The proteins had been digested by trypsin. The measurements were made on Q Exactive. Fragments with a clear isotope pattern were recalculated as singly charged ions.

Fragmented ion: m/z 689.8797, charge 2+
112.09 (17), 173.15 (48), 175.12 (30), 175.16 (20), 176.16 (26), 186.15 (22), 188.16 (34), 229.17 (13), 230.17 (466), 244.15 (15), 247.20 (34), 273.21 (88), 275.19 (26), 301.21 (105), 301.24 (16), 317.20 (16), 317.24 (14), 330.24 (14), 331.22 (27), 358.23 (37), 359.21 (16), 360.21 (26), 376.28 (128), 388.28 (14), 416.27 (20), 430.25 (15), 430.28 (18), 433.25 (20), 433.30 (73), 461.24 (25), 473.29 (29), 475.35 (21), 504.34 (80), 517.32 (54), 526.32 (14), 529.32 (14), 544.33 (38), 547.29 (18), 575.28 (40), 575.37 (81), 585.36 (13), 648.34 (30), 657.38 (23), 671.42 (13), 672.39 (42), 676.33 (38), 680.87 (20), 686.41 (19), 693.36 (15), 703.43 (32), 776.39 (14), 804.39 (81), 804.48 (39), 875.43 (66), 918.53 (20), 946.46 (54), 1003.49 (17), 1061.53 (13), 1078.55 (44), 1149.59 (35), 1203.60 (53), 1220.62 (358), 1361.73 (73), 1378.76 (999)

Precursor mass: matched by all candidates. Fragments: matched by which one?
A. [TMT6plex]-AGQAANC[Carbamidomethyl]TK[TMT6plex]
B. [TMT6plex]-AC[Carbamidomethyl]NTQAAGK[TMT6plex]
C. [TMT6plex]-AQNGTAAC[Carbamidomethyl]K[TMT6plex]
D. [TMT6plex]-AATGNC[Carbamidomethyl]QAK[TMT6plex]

Choice B ([TMT6plex]-AC[Carbamidomethyl]NTQAAGK[TMT6plex]).

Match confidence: 0.99
Fragment matches:
intact tag	230.17
a1	273.21
b1	301.21
y1	376.28
y2-NH3	416.27
a2	433.25
y2	433.30
b2	461.24
y3	504.34
a3	547.29
b3	575.28
y4	575.37
a4	648.34
b4	676.33
precursor-H2O++	680.87
y5-NH3	686.41
y5	703.43
a5	776.39
b5	804.39
y6	804.48
b6	875.43
y7	918.53
b7	946.46
b8	1003.49
y8-NH3	1061.53
y8	1078.55
precursor	1378.76